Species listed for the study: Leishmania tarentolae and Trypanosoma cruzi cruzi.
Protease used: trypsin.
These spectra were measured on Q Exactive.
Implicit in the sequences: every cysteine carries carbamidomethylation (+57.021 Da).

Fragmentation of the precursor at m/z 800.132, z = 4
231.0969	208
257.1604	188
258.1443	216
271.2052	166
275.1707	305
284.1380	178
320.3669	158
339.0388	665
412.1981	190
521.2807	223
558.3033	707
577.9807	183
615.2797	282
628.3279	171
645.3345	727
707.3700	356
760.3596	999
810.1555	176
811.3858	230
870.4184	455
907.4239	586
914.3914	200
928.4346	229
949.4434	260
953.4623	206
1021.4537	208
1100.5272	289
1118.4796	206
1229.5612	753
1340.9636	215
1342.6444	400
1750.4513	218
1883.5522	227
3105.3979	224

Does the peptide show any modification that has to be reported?
Modifications to report: none.

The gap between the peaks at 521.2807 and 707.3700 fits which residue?
The observed gap, 186.0893, agrees with the residue mass of tryptophan (W), 186.0793.

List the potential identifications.
LAAQHWYTEELFSKETQNNFDSPWQK
Estimated confidence: 0.99
Next best: none in contention

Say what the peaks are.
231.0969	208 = internal TE
257.1604	188 = y2-18
258.1443	216 = y2-17
271.2052	166 = ?
275.1707	305 = y2
284.1380	178 = internal PW
320.3669	158 = ?
339.0388	665 = ?
412.1981	190 = internal PWQ
521.2807	223 = b5
558.3033	707 = y4
577.9807	183 = ?
615.2797	282 = b10^2+
628.3279	171 = ?
645.3345	727 = y5
707.3700	356 = b6
760.3596	999 = y6
810.1555	176 = ?
811.3858	230 = y13^2+
870.4184	455 = b7
907.4239	586 = y7
914.3914	200 = ?
928.4346	229 = y15^2+
949.4434	260 = ?
953.4623	206 = b8-18
1021.4537	208 = y8
1100.5272	289 = b9
1118.4796	206 = y9-17
1229.5612	753 = b10
1340.9636	215 = ?
1342.6444	400 = b11
1750.4513	218 = ?
1883.5522	227 = ?
3105.3979	224 = ?

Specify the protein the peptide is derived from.
Uncharacterized protein (C3747_240g56, A0A2V2VQD6, Trypanosoma cruzi), residues 112 to 137.

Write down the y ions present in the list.
y2, y4, y5, y6, y7, y8, y13 and y15.

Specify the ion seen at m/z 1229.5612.
It is b10 at m/z 1229.5612: the first 10 residues (LAAQHWYTEE), charge 1+.